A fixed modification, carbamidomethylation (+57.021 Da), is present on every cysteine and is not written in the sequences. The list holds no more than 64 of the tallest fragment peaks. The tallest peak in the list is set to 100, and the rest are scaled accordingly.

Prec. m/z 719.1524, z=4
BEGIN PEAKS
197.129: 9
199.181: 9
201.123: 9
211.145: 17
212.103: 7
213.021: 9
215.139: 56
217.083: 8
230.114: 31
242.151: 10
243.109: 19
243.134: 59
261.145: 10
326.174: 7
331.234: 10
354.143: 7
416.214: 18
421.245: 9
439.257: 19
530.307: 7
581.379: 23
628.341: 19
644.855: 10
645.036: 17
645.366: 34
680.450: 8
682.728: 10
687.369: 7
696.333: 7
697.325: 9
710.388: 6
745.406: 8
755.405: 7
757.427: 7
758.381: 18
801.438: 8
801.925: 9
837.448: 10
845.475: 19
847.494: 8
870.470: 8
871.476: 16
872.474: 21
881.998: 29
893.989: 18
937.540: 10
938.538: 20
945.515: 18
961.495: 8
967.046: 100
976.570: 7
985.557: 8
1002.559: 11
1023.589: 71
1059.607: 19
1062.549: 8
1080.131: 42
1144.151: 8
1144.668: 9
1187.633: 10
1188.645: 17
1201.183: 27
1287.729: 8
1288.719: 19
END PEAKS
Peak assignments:
int TQ-H2O: 212.103
a2: 215.139
int TQ: 230.114
int QL: 242.151
int QN: 243.109
b2: 243.134
b3-H2O: 326.174
y3: 331.234
y5: 581.379
y18+++: 645.036
y12-H2O++: 645.366
y6: 680.450
y19+++: 682.728
b6-H2O: 696.333
y16++: 881.998
y8: 937.540
y17++: 938.538
y18++: 967.046
y19++: 1023.589
y20++: 1080.131
y21++: 1144.151
y22++: 1201.183
Ranked matches:
#1 IETQNQLLGIADRLEAGLEQVHLALK isolated at M+1 (90%)
Monoisotopic mass: 2871.5818 Da | Bonds covered: 12 of 25 | Species: Homo sapiens

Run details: The sample was taken from Homo sapiens. Experimental condition: material: lung tissue; clinical group: adjacent non-malignant lung tissue; method: nanoLC-MS/MS, Q Exactive Plus, data-dependent, label-free. Proteins were subjected to digestion with trypsin. Spectra were acquired by HCD fragmentation.